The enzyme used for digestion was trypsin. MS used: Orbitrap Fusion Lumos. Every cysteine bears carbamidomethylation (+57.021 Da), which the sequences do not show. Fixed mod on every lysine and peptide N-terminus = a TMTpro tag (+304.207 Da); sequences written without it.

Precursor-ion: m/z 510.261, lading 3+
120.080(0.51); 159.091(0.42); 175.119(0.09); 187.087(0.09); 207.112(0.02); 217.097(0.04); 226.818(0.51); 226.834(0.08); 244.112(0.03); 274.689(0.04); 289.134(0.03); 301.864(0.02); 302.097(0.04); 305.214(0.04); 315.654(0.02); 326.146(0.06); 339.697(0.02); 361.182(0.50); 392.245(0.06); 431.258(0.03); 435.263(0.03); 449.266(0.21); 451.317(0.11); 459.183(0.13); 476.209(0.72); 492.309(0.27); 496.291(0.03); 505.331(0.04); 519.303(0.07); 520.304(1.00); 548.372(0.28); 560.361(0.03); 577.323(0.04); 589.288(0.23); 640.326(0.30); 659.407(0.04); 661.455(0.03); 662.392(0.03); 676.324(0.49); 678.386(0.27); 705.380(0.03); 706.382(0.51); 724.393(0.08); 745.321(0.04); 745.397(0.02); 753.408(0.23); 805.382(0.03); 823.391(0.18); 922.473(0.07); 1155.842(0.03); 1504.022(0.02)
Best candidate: SGAWFSIN(+0.98)GER - near certain, 99%
Modifications: deamidation on N8
Formula: C62[13C]7H102N16[15N]2O21
Monoisotopic mass: 1527.7642 Da
Explained intensity: 70%
Cleavages seen: 9 of 10
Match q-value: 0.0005
Protein: Protein RecA (recA, P62212)
Species: Bdellovibrio bacteriovorus
Measured neutral mass: 1527.761 Da
Peaks accounted for: 175.12: y1, 361.18: y3, 476.21: y4, 589.29: y5, 676.32: y6, 823.39: y7, 392.25: b1, 449.27: b2, 520.30: b3, 706.38: b4, 459.18: y4-NH3, 805.38: y7-H2O, 431.26: b2-H2O, 922.47: b6-H2O, 492.31: a3, 678.39: a4, 302.10: internal N(+0.98)GE, 120.08: F immonium, 159.09: W immonium, 305.21: intact tag